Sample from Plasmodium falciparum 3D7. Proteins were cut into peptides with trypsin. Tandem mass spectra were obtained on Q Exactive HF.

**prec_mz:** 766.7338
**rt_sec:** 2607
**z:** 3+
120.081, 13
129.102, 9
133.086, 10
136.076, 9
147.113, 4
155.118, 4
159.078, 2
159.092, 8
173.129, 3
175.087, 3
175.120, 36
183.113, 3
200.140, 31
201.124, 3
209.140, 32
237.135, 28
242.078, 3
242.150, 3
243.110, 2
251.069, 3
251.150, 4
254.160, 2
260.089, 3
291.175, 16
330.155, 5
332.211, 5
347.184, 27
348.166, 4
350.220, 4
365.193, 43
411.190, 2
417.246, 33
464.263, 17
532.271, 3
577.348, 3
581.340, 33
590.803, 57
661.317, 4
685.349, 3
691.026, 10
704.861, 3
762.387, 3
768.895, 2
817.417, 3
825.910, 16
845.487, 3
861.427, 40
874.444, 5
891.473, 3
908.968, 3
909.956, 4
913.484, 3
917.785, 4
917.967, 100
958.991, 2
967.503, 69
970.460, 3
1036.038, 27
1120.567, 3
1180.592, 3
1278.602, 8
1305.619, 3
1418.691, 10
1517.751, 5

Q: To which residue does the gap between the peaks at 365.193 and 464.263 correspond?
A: The gap is 99.070, which matches valine (V), residue mass 99.068.

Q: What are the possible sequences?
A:
* NIHVIANQLDSYLREDLER, probability 0.99

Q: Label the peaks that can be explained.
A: y1+ at 175.12 | y3+ at 417.25 | y4+ at 532.27 | y5+ at 661.32 | y6+ at 817.42 | y9+ at 1180.59 | y9++ at 590.80 | y11++ at 704.86 | y12++ at 768.90 | y13++ at 825.91 | y14++ at 861.43 | y15++ at 917.97 | y16++ at 967.50 | y17++ at 1036.04 | y17+++ at 691.03 | b3+ at 365.19 | b4+ at 464.26 | b5+ at 577.35 | y7-NH3+ at 913.48 | y10-NH3+ at 1278.60 | y15-H2O++ at 908.97 | y16-NH3++ at 958.99 | b3-H2O+ at 347.18 | b3-NH3+ at 348.17 | a2+ at 200.14 | HV-CO internal at 209.14 | HV internal at 237.14 | QL internal at 242.15 | NQ internal at 243.11 | IH internal at 251.15 | IHV internal at 350.22 | Y immonium at 136.08